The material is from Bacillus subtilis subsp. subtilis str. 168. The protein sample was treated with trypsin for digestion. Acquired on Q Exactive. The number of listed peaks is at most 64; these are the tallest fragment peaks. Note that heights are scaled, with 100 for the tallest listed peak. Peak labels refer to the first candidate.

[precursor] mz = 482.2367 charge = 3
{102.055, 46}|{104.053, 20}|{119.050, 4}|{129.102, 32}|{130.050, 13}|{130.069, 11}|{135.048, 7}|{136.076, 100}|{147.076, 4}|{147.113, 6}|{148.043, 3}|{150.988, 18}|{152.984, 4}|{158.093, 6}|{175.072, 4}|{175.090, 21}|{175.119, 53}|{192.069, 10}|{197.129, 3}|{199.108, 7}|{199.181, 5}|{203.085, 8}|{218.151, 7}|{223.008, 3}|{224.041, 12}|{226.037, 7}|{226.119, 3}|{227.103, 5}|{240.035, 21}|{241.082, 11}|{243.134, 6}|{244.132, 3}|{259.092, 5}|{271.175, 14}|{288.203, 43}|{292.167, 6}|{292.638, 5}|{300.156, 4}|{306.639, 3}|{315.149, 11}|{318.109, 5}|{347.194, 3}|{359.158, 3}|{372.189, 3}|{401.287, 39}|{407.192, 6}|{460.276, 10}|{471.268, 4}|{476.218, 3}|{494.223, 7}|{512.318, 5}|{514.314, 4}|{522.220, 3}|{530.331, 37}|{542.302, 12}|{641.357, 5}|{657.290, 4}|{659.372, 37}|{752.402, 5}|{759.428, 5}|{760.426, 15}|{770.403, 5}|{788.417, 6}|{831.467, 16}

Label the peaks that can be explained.
102.055 [imm E]; 136.076 [imm Y]; 158.093 [y1-NH3]; 175.119 [y1]; 241.082 [int. EE-H2O]; 243.134 [int. EI]; 259.092 [int. EE]; 271.175 [y2-NH3]; 288.203 [y2]; 292.167 [b2]; 401.287 [y3]; 407.192 [b3]; 476.218 [b4-H2O]; 494.223 [b4]; 512.318 [y4-H2O]; 530.331 [y4]; 641.357 [y5-H2O]; 657.290 [b5]; 659.372 [y5]; 770.403 [y6-H2O]; 788.417 [y6]

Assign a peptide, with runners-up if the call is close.
YKDSYEEEILR
Probability: 0.99

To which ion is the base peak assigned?
The signal at m/z 136.076 corresponds to imm Y, namely the immonium ion of tyrosine.